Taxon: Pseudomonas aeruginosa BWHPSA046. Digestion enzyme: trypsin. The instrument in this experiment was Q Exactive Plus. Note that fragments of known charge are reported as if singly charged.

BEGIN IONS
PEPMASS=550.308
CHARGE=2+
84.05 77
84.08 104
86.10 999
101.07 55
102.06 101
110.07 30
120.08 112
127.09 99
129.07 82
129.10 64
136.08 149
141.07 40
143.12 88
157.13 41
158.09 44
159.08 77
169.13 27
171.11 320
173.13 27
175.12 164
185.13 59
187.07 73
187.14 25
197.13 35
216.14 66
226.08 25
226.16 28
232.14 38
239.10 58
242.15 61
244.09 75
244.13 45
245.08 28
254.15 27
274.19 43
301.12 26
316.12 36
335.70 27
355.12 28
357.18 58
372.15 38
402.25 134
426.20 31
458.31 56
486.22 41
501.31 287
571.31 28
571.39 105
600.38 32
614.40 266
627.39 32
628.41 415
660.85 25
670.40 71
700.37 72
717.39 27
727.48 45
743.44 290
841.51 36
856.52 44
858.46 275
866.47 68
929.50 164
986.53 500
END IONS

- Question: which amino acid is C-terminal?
  Arginine (R)

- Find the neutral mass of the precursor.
  Applying (m/z − 1.00728) × 2 yields 1098.601 Da.

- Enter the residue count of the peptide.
  It has 10 residues.

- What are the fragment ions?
  84.05 = imm(E-H2O), 86.10 = imm(L/I), 101.07 = imm(Q), 102.06 = imm(E), 129.07 = internal GA, 143.12 = a(2)+, 158.09 = y(1)-NH3+, 159.08 = internal AD-CO, 171.11 = b(2)+, 175.12 = y(1)+, 187.07 = internal AD, 242.15 = b(3)+, 244.09 = internal GAD, 245.08 = internal DE, 274.19 = y(2)+, 357.18 = b(4)+, 402.25 = y(3)+, 486.22 = b(5)+, 501.31 = y(4)+, 614.40 = y(5)+, 743.44 = y(6)+, 858.46 = y(7)+, 929.50 = y(8)+, 986.53 = y(9)+

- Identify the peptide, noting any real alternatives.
  LGADELVQVR
Conf.: secure, 99%

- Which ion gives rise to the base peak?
  The peak at m/z 86.10 is the ion imm(L/I), which here means the immonium ion of leucine or isoleucine.

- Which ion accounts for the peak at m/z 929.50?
  The annotation at m/z 929.50 is y(8)+, which stands for the last 8 residues (ADELVQVR), charge 1+.

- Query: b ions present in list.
  b2, b3, b4 and b5.

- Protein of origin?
  Glucokinase (glk, Q9HZ46), residues 120 to 129.